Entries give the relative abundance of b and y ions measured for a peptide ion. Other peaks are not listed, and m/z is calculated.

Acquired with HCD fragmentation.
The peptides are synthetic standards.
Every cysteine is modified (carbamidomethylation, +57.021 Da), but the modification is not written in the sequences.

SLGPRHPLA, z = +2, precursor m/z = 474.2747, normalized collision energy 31
201.123 / 9 "b2"
203.139 / 7 "y2"
258.145 / 2 "b3"
300.192 / 29 "y3"
324.682 / 10 "b6 2+"
345.706 / 2 "y6 2+"
373.209 / 18 "b7 2+"
374.217 / 12 "y7 2+"
429.751 / 12 "b8 2+"
430.759 / 3 "y8 2+"
437.251 / 1 "y4"
511.299 / 22 "b5"
593.352 / 1 "y5"
648.358 / 100 "b6"
690.405 / 8 "y6"
745.410 / 1 "b7"
747.426 / 40 "y7"
860.510 / 1 "y8"

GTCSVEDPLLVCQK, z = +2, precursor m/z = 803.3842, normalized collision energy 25
147.113 / 3 "y1"
159.076 / 1 "b2"
275.171 / 5 "y2"
319.107 / 9 "b3"
406.139 / 8 "b4"
435.202 / 70 "y3"
505.208 / 13 "b5"
534.270 / 38 "y4"
634.250 / 8 "b6"
647.354 / 19 "y5"
724.350 / 24 "y12 2+"
749.277 / 14 "b7"
760.439 / 3 "y6"
774.873 / 1 "y13 2+"
857.491 / 77 "y7"
959.414 / 8 "b9"
972.518 / 52 "y8"
1072.498 / 14 "b10"
1101.561 / 100 "y9"
1171.566 / 17 "b11"
1200.629 / 19 "y10"
1287.661 / 24 "y11"

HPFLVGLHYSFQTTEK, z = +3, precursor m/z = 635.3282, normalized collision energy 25
147.113 / 8 "y1"
235.119 / 40 "b2"
276.155 / 5 "y2"
377.203 / 4 "y3"
382.187 / 1 "b3"
382.726 / 4 "b7 2+"
451.256 / 43 "b8 2+"
478.251 / 6 "y4"
502.240 / 3 "y8 2+"
532.787 / 14 "b9 2+"
570.770 / 21 "y9 2+"
576.303 / 6 "b10 2+"
594.340 / 1 "b5"
606.309 / 3 "y5"
627.312 / 1 "y10 2+"
649.838 / 1 "b11 2+"
651.361 / 4 "b6"
655.822 / 5 "y11 2+"
705.357 / 11 "y12 2+"
713.867 / 5 "b12 2+"
753.378 / 9 "y6"
761.899 / 18 "y13 2+"
764.445 / 27 "b7"
814.915 / 1 "b14 2+"
835.433 / 47 "y14 2+"
840.410 / 35 "y7"
879.436 / 5 "b15 2+"
883.959 / 100 "y15 2+"
901.504 / 2 "b8"
1003.473 / 38 "y8"
1140.532 / 7 "y9"
1253.616 / 1 "y10"
1310.638 / 5 "y11"
1409.706 / 1 "y12"

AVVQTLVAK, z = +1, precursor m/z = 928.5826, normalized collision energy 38
147.113 / 26 "y1"
171.113 / 100 "b2"
218.150 / 40 "y2"
270.181 / 30 "b3"
317.218 / 35 "y3"
398.240 / 25 "b4"
499.287 / 24 "b5"
531.350 / 22 "y5"

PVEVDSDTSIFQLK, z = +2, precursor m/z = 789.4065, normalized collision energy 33
147.113 / 17 "y1"
197.128 / 95 "b2"
260.197 / 20 "y2"
326.171 / 100 "b3"
388.255 / 16 "y3"
425.239 / 17 "b4"
476.261 / 3 "y8 2+"
535.324 / 42 "y4"
540.266 / 16 "b5"
577.290 / 3 "y10 2+"
627.298 / 3 "b6"
648.408 / 10 "y5"
735.440 / 13 "y6"
742.325 / 6 "b7"
836.488 / 19 "y7"
843.373 / 3 "b8"
930.405 / 3 "b9"
951.515 / 11 "y8"
1038.547 / 25 "y9"
1153.573 / 46 "y10"
1252.642 / 29 "y11"
1381.685 / 46 "y12"
1480.753 / 10 "y13"